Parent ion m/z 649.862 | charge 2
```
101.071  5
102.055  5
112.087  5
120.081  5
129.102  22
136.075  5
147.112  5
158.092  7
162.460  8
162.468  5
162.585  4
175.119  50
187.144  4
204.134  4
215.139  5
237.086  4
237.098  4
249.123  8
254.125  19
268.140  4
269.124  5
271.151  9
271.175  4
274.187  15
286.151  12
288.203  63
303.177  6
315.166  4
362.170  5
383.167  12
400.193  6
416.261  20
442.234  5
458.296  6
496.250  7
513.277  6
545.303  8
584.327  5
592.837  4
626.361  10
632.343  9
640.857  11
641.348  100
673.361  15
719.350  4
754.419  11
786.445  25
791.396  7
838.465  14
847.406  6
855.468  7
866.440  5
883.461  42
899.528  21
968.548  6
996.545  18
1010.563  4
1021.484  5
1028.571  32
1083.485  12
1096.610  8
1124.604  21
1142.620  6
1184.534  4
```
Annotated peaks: 101.071 imm Q, 102.055 imm E, 112.087 imm R-NH3, 158.092 y1-NH3+, 175.119 y1+, 254.125 b2-NH3+, 271.151 b2+, 286.151 y2-NH3+, 303.177 y2+, 383.167 b3-NH3+, 400.193 b3+, 416.261 y3+, 442.234 b7++, 496.250 b4-NH3+, 513.277 b4+, 545.303 y4+, 584.327 y9-NH3++, 592.837 y9++, 626.361 b5+, 640.857 parent-H2O++, 641.348 parent-NH3++, 673.361 y5+, 754.419 b6+, 786.445 y6+, 855.468 a7+, 866.440 b7-NH3+, 883.461 b7+, 899.528 y7+, 968.548 a8+, 996.545 b8+, 1010.563 y8-H2O+, 1028.571 y8+, 1096.610 a9+, 1124.604 b9+
ID: NREILQEIQR 99%
Chemical formula: C54H95N19O18; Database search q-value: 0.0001; Neutral mass: 1297.709 Da; Order taken from the database: none

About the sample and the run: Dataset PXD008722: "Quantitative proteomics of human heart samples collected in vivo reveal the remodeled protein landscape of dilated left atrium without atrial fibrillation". The sample analysed here came from Homo sapiens. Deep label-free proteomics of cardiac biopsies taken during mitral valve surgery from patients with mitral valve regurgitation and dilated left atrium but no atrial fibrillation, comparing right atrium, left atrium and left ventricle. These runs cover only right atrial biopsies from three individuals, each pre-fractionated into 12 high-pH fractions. The sample was digested using trypsin. Fragmentation was carried out by HCD, with Q Exactive as the instrument.